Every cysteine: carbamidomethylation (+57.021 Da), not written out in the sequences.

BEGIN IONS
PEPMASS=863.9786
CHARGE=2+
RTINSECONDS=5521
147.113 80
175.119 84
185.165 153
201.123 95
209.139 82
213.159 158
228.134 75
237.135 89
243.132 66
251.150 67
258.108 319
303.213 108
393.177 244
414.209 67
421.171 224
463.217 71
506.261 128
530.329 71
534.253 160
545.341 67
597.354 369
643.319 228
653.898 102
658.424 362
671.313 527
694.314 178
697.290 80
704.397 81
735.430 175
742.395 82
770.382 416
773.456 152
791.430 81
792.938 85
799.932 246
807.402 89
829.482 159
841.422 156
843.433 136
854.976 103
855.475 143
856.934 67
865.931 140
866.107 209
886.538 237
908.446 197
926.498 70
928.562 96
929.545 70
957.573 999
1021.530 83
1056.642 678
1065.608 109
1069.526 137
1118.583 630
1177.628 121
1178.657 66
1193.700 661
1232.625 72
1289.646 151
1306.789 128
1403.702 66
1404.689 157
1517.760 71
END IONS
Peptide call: AADYLHVALDLLERK
Est. probability: 99%
Other candidates: none
Precursor error: +0.7 ppm | Explained intensity: 64% | Cleavages seen: 12 of 14 | Source protein: Myeloperoxidase (MPO, P05164) | Protein positions: 115-129 | Protein's organism: Homo sapiens | Measured neutral mass: 1725.943 Da
Annotated peaks:
y_1	147.113
int HV-CO	209.139
int HV	237.135
int LE	243.132
int LH	251.150
b_3	258.108
y_2	303.213
a_4	393.177
b_4	421.171
int ADYL	463.217
a_5	506.261
b_5	534.253
y_4	545.341
y_10++	597.354
a_6	643.319
y_11++	653.898
y_5	658.424
b_6	671.313
y_12++	735.430
b_7	770.382
y_6	773.456
y_13++	792.938
b_8	841.422
parent-H2O++	854.976
parent-NH3++	855.475
y_7	886.538
y_8	957.573
y_9	1056.642
b_10	1069.526
y_10	1193.700
y_11	1306.789

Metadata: The sample material stems from Homo sapiens. The sample: strain: NB4; material: cells; medium: RPMI-1640; method: label-free nanoLC-MS/MS, Q Exactive, Top10 HCD. Enzymatic digestion was performed using trypsin. Which fragmentation method? HCD.